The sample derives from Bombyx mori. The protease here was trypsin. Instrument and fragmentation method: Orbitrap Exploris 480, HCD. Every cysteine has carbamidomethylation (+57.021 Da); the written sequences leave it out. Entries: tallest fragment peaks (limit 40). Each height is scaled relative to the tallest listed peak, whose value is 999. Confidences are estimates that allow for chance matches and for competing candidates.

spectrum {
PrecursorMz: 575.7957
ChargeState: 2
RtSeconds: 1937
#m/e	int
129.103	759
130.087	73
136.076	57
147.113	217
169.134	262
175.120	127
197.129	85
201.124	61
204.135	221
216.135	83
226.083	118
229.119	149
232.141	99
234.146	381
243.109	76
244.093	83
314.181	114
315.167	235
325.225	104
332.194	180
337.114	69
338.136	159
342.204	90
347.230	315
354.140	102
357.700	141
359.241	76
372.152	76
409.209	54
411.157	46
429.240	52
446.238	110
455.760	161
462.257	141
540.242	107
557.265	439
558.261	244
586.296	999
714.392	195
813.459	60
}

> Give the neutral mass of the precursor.
1149.577 Da; that is (m/z − 1.00728) times 2.

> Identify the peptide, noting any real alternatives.
[Gln->pyro-Glu]-QEPVKPQEGR (99%)

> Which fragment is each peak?
586.296 y(5), 714.392 y(6), 455.760 y(8)++, 338.136 b(3), 357.700 y(6)++, 175.120 y(1), 325.225 int. PVK, 232.141 y(2), 813.459 y(7)